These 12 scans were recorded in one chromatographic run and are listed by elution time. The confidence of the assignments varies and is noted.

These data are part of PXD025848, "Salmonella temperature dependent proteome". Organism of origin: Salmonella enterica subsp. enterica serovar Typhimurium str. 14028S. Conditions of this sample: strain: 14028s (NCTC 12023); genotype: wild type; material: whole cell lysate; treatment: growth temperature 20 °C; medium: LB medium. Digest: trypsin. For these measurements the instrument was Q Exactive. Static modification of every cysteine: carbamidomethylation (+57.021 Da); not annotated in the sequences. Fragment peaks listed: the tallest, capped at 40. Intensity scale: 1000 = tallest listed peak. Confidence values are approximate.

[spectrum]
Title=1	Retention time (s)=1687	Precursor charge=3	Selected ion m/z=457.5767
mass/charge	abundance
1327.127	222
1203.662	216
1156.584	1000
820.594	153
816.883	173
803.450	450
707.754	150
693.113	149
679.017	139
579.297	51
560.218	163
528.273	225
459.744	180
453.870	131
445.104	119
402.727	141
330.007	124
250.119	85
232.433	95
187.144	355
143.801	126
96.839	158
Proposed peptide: TLTHDTRVANSR
Estimated confidence: 0.90
Chemical formula: C55H95N21O20; Matched intensity: 48%; Precursor neutral mass: 1369.708 Da
Peak labels: {"y7": 803.450, "y8^2": 459.744, "y9^2": 528.273, "y10": 1156.584, "a2": 187.144}

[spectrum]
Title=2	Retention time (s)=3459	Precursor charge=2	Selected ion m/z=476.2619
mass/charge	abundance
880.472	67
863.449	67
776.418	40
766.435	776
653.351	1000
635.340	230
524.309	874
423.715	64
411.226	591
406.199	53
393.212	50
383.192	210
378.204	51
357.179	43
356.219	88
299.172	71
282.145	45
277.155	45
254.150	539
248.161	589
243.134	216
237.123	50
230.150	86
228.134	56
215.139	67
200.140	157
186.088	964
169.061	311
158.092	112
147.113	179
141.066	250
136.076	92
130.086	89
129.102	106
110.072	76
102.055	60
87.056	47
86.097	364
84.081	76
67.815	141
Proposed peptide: ANIEIYTK
Estimated confidence: 0.99
Chemical formula: C43H70N10O14; Matched intensity: 85%; Precursor neutral mass: 950.509 Da
Peak labels: {"y1": 147.113, "y2": 248.161, "y3": 411.226, "y4": 524.309, "y5": 653.351, "y6": 766.435, "y7": 880.472, "b2": 186.088, "b3": 299.172, "y1-H2O": 129.102, "y1-NH3": 130.086, "y2-H2O": 230.150, "y3-H2O": 393.212, "y5-H2O": 635.340, "y7-NH3": 863.449, "b2-NH3": 169.061, "b3-NH3": 282.145, "a2": 158.092, "internal NI-CO": 200.140, "internal IE-CO": 215.139, "internal NI": 228.134, "internal IE": 243.134, "internal IY": 277.155, "internal IEI": 356.219, "internal NIE": 357.179, "internal IYT": 378.204, "internal EIY": 406.199, "imm(K-NH3)": 84.081, "imm(L/I)": 86.097, "imm(N)": 87.056, "imm(E)": 102.055, "imm(Y)": 136.076}

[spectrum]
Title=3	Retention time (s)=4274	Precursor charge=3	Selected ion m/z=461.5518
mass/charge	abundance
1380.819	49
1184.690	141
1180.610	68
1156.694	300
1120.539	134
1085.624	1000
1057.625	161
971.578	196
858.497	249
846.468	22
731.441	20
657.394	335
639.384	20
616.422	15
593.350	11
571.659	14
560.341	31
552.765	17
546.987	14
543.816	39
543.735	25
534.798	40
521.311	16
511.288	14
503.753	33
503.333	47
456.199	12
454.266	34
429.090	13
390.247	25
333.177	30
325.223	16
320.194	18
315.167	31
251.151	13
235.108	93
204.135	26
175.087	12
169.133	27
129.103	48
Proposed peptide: DFNCDDIISRK
Estimated confidence: 0.90
Chemical formula: C57H91N17O21S; Matched intensity: 13%; Precursor neutral mass: 1381.634 Da
Peak labels: {"y3": 390.247, "y4": 503.333, "y5": 616.422, "y6": 731.441, "y7": 846.468, "y8^2": 503.753, "y9": 1120.539, "y1-H2O": 129.103, "a2": 235.108}

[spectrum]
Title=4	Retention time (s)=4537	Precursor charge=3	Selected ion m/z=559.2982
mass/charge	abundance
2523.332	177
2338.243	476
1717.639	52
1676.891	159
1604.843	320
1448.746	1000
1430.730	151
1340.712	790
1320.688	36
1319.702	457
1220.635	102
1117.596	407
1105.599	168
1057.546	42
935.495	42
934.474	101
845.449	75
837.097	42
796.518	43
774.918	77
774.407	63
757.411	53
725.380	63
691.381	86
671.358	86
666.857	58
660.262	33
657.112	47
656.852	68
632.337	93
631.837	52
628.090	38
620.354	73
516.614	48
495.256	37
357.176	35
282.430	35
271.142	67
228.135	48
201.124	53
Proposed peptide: AGVEVDDRGFIRVDK
Estimated confidence: 0.90
Chemical formula: C72H118N22O24; Matched intensity: 40%; Precursor neutral mass: 1674.873 Da
Peak labels: {"y9": 1105.599, "y10": 1220.635, "y11": 1319.702, "y12": 1448.746, "y13^2": 774.407, "y14": 1604.843, "b3": 228.135, "b4": 357.176, "y12-H2O": 1430.730}

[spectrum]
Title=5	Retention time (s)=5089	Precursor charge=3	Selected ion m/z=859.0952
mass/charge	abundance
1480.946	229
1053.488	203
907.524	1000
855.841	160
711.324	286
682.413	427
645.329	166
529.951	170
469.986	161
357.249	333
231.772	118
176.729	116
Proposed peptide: MLNHSQPMLQQDSGTPQPDIPLK
Estimated confidence: 0.60
Not ruled out: something else (confidence 0.40)
Precursor neutral mass: 2574.264 Da
Peak labels: {"y3": 357.249, "y6": 682.413, "y8": 907.524, "b6": 711.324}

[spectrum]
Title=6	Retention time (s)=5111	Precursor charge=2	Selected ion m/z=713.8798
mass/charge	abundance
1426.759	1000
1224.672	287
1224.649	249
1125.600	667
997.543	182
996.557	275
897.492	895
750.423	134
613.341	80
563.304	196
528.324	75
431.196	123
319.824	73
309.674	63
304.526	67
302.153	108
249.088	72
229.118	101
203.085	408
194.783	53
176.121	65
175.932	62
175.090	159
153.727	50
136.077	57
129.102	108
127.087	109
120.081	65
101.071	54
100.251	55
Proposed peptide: AMVEVFLNRGYK
Estimated confidence: 0.90
Chemical formula: C65H103N17O17S; Matched intensity: 61%; Precursor neutral mass: 1425.745 Da
Peak labels: {"y6": 750.423, "y7": 897.492, "y8": 996.557, "y9": 1125.600, "y9^2": 563.304, "y10": 1224.672, "b2": 203.085, "b3": 302.153, "b4": 431.196, "y1-H2O": 129.102, "a2": 175.090, "internal VE": 229.118, "imm(F)": 120.081, "imm(Y)": 136.077}

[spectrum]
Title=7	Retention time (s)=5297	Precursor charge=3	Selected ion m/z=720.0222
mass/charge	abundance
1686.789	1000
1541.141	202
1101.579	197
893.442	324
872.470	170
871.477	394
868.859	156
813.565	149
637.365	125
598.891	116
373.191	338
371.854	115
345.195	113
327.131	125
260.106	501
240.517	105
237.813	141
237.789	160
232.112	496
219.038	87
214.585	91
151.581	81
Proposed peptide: CVIVPNDQMETPHYSVLR
Estimated confidence: 0.90
Chemical formula: C93H148N26O29S2; Matched intensity: 70%; Precursor neutral mass: 2157.045 Da
Peak labels: {"y5": 637.365, "y7": 871.477, "y9": 1101.579, "y14": 1686.789, "y15^2": 893.442, "b2": 260.106, "b3": 373.191, "a2": 232.112, "a3": 345.195, "internal PND": 327.131}

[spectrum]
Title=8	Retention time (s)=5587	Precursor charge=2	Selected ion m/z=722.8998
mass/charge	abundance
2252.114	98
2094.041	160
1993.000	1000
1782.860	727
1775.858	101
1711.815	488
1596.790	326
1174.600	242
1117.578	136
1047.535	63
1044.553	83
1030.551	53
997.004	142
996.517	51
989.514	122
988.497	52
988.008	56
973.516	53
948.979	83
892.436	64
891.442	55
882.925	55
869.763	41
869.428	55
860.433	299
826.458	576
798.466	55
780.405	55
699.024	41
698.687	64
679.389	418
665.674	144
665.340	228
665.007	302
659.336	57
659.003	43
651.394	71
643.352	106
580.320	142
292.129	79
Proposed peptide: STLVALPGTELESK
Estimated confidence: 0.90
Chemical formula: C63H109N15O23; Matched intensity: 12%; Precursor neutral mass: 1443.785 Da
Peak labels: {"y8": 860.433, "y9": 973.516, "y10": 1044.553, "y13^2": 679.389}

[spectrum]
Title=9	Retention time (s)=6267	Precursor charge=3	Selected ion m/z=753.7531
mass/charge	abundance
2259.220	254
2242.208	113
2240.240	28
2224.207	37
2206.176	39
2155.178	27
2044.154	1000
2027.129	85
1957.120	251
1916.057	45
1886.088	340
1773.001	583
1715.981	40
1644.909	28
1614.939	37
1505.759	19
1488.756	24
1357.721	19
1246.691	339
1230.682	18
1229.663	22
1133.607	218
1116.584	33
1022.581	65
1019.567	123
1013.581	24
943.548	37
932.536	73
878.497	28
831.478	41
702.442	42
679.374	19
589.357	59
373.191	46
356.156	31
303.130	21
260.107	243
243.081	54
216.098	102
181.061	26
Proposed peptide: SQSALGTAIERLSSGLRINSAK
Estimated confidence: 0.90
Chemical formula: C94H167N31O33; Matched intensity: 58%; Precursor neutral mass: 2258.237 Da
Peak labels: {"y15": 1614.939, "y16": 1715.981, "y17": 1773.001, "y18": 1886.088, "y18^2": 943.548, "y19": 1957.120, "y20": 2044.154, "y20^2": 1022.581, "b2": 216.098, "b3": 303.130, "y17-NH3^2": 878.497, "y20-NH3": 2027.129, "y20-H2O^2": 1013.581, "y21-NH3": 2155.178, "b4-H2O": 356.156}
Further peaks fit a co-eluting peptide: MQLNSTEISELIK (2+, m/z 753.40): b2 260.107, b3 373.191, y5 589.357, y6 702.442, y7 831.478, y8 932.536, y9 1019.567, y10 1133.607, y11 1246.691

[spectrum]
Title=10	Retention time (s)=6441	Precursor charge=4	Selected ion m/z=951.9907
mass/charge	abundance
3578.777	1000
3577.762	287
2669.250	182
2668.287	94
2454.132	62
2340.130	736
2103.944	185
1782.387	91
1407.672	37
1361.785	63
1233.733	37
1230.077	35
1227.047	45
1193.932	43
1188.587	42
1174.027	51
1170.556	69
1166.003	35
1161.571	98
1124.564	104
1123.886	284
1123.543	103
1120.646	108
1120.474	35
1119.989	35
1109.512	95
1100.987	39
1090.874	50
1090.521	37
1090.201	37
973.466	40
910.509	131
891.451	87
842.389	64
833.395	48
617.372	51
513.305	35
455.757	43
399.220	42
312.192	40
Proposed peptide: LIPITSQNRIPLLQNGTFDFECGSTTNNLERQK
Estimated confidence: 0.45
Not ruled out: LLPITSQNRIPLLQNGTFDFECGSTTNNLERQK (confidence 0.45)
Precursor neutral mass: 3803.934 Da
Peak labels (best match): {"y12": 1407.672, "y14^2": 842.389, "y18": 2103.944, "y19^2": 1109.512, "y21^2": 1230.077, "y23": 2669.250, "y29^3": 1123.543, "y31": 3578.777, "b11": 1233.733, "b11^2": 617.372, "y14-H2O^2": 833.395, "y19-NH3^2": 1100.987, "internal PIT": 312.192, "y29^3 iso1": 1123.886}

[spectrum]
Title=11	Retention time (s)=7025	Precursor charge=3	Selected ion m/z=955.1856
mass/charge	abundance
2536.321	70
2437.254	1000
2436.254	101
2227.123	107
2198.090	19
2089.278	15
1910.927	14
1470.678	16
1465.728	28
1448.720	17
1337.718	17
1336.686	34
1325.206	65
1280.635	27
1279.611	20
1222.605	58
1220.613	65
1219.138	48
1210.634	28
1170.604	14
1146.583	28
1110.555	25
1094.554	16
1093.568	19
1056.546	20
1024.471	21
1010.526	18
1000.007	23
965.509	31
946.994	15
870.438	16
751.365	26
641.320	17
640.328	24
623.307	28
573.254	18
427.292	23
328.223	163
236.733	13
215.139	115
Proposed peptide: TILVPIDISDSELTQRVISHVEAEAK
Estimated confidence: 0.90
Chemical formula: C125H211N33O43; Matched intensity: 70%; Precursor neutral mass: 2862.535 Da
Peak labels: {"y8": 870.438, "y18^2": 1000.007, "y19^2": 1056.546, "y20": 2227.123, "y21^2": 1170.604, "y22": 2437.254, "y22^2": 1219.138, "y23": 2536.321, "y24^2": 1325.206, "b2": 215.139, "b3": 328.223, "b4": 427.292, "y9-H2O": 965.509}

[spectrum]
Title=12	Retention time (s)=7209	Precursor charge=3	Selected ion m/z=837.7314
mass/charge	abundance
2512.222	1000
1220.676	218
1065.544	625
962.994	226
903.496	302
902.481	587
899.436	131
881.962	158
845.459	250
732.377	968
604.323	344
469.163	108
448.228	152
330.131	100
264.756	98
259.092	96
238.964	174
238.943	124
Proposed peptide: TMEEALEIANDTQYGLGAGVWSR
Estimated confidence: 0.90
Chemical formula: C108H167N29O38S; Matched intensity: 55%; Precursor neutral mass: 2510.172 Da
Peak labels: {"y3": 448.228, "y5": 604.323, "y7": 732.377, "y8": 845.459, "y9": 902.481, "y10": 1065.544, "internal EE": 259.092, "internal EEA": 330.131}